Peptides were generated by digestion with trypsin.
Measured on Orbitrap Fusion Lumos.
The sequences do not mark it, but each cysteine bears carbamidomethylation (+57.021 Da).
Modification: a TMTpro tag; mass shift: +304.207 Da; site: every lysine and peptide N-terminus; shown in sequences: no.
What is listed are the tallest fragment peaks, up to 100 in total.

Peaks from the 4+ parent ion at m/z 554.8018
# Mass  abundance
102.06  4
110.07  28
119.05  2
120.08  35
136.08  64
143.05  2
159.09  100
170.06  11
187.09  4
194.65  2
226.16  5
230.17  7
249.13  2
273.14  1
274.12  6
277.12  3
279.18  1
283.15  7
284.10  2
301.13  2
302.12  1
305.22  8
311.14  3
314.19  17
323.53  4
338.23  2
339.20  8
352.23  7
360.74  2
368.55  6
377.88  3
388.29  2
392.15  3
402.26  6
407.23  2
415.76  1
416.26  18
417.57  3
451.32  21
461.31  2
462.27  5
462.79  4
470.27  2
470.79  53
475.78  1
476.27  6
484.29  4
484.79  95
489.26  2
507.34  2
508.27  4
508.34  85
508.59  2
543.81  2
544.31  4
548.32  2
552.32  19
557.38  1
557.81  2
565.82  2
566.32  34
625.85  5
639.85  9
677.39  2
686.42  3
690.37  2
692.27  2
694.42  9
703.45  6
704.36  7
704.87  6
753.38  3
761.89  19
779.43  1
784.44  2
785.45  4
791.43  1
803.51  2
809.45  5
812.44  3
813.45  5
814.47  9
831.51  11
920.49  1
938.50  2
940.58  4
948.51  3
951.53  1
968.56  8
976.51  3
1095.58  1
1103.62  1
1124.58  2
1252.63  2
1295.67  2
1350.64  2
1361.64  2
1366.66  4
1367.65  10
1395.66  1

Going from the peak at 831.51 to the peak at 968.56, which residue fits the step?
The gap comes to 137.05. The residue that fits is histidine (H), residue mass 137.06.

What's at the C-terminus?
K, that is, lysine.

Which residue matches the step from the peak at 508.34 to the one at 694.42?
The separation is 186.08, consistent with tryptophan (W) at residue mass 186.08.

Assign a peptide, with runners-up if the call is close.
RIEQHYFEDWGK
Conf.: confident, 99%

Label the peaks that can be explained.
Imm-E (102.06); Imm-H (110.07); Imm-F (120.08); Imm-Y (136.08); Imm-W (159.09); y1++ (226.16); internal FE-CO (249.13); internal HY-CO (273.14); internal DW-CO (274.12); internal FE (277.12); internal YF-CO (283.15); internal HY (301.13); internal DW (302.12); tag ion (305.22); internal YF (311.14); b5+++ (323.53); y3-NH3++ (339.20); b3++ (352.23); b6+++ (377.88); internal FED (392.15); b4++ (416.26); y1 (451.32); b5-H2O++ (475.78); b5-NH3++ (476.27); b5++ (484.79); y2 (508.34); b2-NH3 (557.38); b6-NH3++ (557.81); b6++ (566.32); b7++ (639.85); y3-NH3 (677.39); b3-NH3 (686.42); y3 (694.42); b9-NH3++ (753.38); b9++ (761.89); a4 (803.51); y4 (809.45); b4 (831.51); y5-H2O (920.49); y5 (938.50); b5-NH3 (951.53); b5 (968.56)

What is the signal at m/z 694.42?
mz=694.42; ion=y3; description=the last 3 residues (WGK), charge 1+

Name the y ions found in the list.
y1, y2, y3, y4 and y5.

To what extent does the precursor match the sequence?
The deviation from the calculated m/z of 554.7991 is +4.9 ppm.

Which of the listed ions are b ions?
b3, b4, b5, b6, b7 and b9.